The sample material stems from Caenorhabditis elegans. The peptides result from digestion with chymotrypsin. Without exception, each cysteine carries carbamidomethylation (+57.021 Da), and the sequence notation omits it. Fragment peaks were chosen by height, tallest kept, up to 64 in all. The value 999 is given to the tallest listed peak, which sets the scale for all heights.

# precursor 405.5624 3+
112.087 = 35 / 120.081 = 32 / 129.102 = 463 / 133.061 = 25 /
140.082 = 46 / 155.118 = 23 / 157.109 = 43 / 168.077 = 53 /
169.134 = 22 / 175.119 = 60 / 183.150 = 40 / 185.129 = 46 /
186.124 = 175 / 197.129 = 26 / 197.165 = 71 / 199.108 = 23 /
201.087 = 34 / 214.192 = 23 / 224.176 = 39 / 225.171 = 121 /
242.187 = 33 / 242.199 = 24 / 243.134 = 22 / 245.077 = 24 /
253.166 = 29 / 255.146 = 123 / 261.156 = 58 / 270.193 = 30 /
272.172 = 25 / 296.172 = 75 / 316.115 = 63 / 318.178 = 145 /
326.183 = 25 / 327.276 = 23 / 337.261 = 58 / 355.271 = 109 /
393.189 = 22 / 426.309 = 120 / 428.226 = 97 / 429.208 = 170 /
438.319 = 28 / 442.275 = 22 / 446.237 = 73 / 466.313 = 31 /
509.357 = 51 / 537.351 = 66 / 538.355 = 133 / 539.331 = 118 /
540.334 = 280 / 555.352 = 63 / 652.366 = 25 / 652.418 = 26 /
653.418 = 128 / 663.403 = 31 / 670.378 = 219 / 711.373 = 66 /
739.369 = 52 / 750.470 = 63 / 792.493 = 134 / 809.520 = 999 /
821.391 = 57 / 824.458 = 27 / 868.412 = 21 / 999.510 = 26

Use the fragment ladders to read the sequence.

The precursor ion (m/z 405.5624, charge 3+) has a neutral mass of 1213.665 Da.

For the y series, read from the C-terminus and start from water plus a proton (19.018):
y1 133.061: +114.043 = N
y2 261.156: +128.095 = K
y3 318.178: +57.022 = G
y4 446.237: +128.059 = Q
From the last y ion up to MH+: 768.44 = a stretch that the mass alone does not identify

b-ion ladder, read starting at the N-terminus, from a single proton (1.007):
b2 242.187: +241.180 = a gap that fits K + L/I (order open)
b3 355.271: +113.084 = L/I
b4 426.309: +71.038 = A
b5 555.352: +129.043 = E
b6 670.378: +115.026 = D

b 670.378 plus y 446.237 differs from the neutral mass plus two protons by 99.06 = V

Reading, N- to C-terminus: {241.180}LAEDVQGKN (unresolved stretches are given as masses). Leu and Ile weigh the same, so both are written L.

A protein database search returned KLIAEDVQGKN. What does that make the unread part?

241.180 = KL (calculated 241.179)
The whole peptide comes to 1213.667 Da, against 1213.665 measured.

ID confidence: 99%
Fragment ions: {"b6+": 670.378, "y4-NH3+": 429.208, "y3+": 318.178, "b4+": 426.309, "b3+": 355.271, "y4-H2O+": 428.226, "y4+": 446.237, "internal AED": 316.115, "b5+": 555.352, "b3-H2O+": 337.261, "y2+": 261.156, "b2-H2O+": 224.176, "b2+": 242.187, "b6-H2O+": 652.366, "y1+": 133.061, "a2+": 214.192, "a3+": 327.276, "b3-H2O++": 169.134}